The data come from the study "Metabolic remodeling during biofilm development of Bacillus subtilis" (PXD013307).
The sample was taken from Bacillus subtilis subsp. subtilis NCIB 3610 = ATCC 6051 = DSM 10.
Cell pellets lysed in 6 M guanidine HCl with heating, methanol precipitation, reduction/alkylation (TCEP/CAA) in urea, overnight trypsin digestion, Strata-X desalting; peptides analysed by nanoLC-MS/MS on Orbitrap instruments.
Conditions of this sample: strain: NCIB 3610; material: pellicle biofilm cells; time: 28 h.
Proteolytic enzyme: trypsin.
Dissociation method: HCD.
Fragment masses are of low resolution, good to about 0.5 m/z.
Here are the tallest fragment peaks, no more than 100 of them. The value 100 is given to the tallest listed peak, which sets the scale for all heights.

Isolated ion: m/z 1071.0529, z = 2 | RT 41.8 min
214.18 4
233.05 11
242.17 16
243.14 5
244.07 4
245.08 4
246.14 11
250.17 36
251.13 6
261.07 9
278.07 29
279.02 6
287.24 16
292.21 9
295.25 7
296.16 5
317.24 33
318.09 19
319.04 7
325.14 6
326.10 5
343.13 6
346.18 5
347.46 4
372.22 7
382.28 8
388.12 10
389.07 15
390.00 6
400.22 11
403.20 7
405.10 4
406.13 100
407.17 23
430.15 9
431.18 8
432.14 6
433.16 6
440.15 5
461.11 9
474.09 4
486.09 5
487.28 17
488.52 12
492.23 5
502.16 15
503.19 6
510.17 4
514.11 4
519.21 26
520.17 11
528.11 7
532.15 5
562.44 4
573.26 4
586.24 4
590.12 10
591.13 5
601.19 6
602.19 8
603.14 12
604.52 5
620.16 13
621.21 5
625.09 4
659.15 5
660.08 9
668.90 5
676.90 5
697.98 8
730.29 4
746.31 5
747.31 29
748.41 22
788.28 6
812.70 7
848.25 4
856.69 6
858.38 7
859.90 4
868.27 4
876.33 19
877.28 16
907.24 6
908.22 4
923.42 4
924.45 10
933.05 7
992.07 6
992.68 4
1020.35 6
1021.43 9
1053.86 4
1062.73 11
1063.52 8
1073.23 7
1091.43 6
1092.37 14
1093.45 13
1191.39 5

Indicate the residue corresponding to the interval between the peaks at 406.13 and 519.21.
The gap is 113.08, which matches leucine or isoleucine (L/I), residue mass 113.08.

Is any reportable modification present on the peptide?
No reportable modification.

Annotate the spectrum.
b3 406.13; a2 250.17; y3 317.24; b2 278.07; y7 747.31; b4 519.21; b3 M+1 407.17; y8 876.33; y5 487.28; b4-NH3 502.16; b3-NH3 389.07; y10 1092.37; b5 or y11 2+ 620.16; b4 M+1 520.17; y2 246.14; b3-H2O 388.12; y4 430.15; b2-NH3 261.07; b5-H2O 602.19; b4-NH3 M+1 503.19; b7-NH3 788.28

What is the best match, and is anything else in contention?
NYQLTGKPFTDEPYGIAVK - confident

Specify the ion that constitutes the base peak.
The ion observed at m/z 406.13 is b3. It represents the first 3 residues (NYQ), charge 1+.

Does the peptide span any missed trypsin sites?
No, none.